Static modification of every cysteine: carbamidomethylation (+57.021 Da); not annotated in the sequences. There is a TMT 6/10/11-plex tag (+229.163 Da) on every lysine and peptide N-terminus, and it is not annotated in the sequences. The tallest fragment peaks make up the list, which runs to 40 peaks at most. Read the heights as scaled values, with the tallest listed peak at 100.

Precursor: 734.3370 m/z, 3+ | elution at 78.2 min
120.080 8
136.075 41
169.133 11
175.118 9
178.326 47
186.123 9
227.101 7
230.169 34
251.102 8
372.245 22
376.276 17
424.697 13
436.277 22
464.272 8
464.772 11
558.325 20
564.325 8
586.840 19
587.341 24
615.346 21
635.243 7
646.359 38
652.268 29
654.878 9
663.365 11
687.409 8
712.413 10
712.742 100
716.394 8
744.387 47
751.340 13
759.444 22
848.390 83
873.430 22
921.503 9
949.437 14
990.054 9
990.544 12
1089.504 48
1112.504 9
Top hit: AAWGEETDYTPVWCMR
Confidence: 99%
Molecular formula: C95[13C]4H142N23[15N]O29S2
Monoisotopic mass: 2199.9921 Da
Matched intensity: 51%
Cleavages seen: 11 of 15
Protein's organism: Homo sapiens
Precursor neutral mass: 2199.989 Da
Order not fixed by the main ion series: A1-A2, T7-D8, W13-M15
Fragment ions:
- 848.39: y_6
- 1089.50: b_8
- 744.39: b_5
- 136.08: Imm-Y
- 230.17: intact tag
- 652.27: y_4
- 372.25: b_2
- 873.43: b_6
- 615.35: b_4
- 558.33: b_3
- 949.44: y_7
- 751.34: y_5
- 424.70: y_6 2+
- 175.12: y_1
- 1112.50: y_8
- 716.39: a_5
- 635.24: y_4-NH3

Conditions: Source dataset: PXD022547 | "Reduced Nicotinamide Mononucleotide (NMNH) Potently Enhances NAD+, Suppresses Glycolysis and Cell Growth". In terms of species, the sample is from Homo sapiens. Conditions of this sample: material: cultured cells. The enzyme used for digestion was trypsin. Precursors were fragmented using HCD; instrument: Orbitrap Fusion Lumos.